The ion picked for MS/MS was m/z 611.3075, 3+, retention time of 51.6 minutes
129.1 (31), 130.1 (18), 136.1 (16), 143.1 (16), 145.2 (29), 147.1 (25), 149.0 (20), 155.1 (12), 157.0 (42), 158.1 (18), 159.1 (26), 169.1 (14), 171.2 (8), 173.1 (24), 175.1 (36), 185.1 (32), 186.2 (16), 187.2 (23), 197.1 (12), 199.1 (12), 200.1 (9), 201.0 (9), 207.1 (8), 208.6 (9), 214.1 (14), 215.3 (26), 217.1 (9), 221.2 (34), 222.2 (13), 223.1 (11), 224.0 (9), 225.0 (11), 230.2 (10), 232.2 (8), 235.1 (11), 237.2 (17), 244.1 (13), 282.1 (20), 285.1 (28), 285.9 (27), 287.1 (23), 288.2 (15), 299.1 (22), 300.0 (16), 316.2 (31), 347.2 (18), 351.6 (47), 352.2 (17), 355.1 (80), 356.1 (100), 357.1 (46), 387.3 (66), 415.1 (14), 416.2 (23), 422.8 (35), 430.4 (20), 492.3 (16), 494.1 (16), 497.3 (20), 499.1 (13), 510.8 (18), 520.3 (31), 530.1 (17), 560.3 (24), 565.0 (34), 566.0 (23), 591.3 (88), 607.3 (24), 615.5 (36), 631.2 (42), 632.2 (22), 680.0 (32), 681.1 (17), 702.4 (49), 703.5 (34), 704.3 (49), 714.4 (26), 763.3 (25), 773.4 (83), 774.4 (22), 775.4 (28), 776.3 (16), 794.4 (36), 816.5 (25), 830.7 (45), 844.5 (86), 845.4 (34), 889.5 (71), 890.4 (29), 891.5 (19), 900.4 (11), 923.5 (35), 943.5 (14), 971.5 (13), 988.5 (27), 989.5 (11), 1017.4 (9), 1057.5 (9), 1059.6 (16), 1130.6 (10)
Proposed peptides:
1) RGGSAMAAAAVNAIASERE	99%
Modifications: none | Monoisotopic mass: 1830.9006 Da | Mass error: +0.0 ppm | Intensity explained: 38% | Bond coverage: 13 of 18
Assignments: y4 at 520.3; y5 at 591.3; y6 at 704.3; y7 at 775.4; y8 at 889.5; y9 at 988.5; y10 at 1059.6; y11 at 1130.6; b2 at 214.1; b3^2 at 136.1; b5^2 at 215.3; b6 at 560.3; b7^2 at 316.2; b9 at 773.4; b9^2 at 387.3; b10 at 844.5; b10^2 at 422.8; b11 at 943.5; b12 at 1057.5; b13^2 at 565.0; y3-NH3 at 416.2; b2-NH3 at 197.1; a1 at 129.1; b8 or y14^2 at 702.4; b9 M+1 at 774.4; y7 M+1 at 776.3; b10 M+1 at 845.4; y8 M+1 at 890.4; y9 M+1 at 989.5

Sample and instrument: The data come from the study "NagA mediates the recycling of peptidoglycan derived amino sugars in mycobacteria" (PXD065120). Sample organism: Mycolicibacterium smegmatis. Conditions of this sample: material: whole cells; medium: Middlebrook 7H9; time: mid-exponential phase (OD600 0.8); genotype: nagA deletion mutant. The peptides come from proteins digested with trypsin. Instrument used: Orbitrap Fusion. Fragment tolerance: 0.5 m/z.